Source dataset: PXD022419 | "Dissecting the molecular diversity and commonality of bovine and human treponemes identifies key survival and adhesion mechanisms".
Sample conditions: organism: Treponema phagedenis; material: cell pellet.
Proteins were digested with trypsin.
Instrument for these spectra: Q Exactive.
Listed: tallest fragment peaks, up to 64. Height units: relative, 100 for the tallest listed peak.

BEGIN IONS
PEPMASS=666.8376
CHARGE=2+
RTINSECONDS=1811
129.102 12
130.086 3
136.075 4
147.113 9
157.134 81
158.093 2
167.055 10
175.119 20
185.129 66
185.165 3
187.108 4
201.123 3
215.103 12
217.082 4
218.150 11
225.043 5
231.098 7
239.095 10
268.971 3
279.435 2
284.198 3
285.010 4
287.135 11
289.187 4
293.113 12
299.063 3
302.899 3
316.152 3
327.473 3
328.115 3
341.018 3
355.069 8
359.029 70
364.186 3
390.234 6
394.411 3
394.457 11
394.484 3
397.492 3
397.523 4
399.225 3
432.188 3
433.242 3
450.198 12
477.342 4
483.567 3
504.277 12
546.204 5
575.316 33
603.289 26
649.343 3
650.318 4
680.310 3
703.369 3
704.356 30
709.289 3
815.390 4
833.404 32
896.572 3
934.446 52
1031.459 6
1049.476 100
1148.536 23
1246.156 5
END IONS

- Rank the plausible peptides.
  ALVDTEEANTAAK
Match probability: 99%

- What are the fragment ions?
  1049.476 [y10], 157.134 [a2], 185.129 [b2], 934.446 [y9], 575.316 [y6], 833.404 [y8], 704.356 [y7], 1148.536 [y11], 504.277 [y5], 215.103 [VD internal], 129.102 [y1-H2O], 218.150 [y2], 287.135 [ANT internal], 147.113 [y1], 231.098 [TE internal], 1031.459 [y10-H2O], 390.234 [y4], 289.187 [y3], 815.390 [y8-H2O], 217.082 [DT internal], 187.108 [VD-CO internal], 130.086 [y1-NH3], 316.152 [VDT internal], 284.198 [b3], 201.123 [y2-NH3], 399.225 [b4]

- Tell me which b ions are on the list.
  b2, b3 and b4.

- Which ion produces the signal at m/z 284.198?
  m/z 284.198: b3, the first 3 residues (ALV), charge 1+.

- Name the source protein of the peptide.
  Large ribosomal subunit protein uL10 (rplJ, A0A0B7GYU5, Treponema phagedenis), residues 86 to 98.

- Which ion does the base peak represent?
  m/z: 1049.476 | Ion: y10 | Description: the last 10 residues (DTEEANTAAK), charge 1+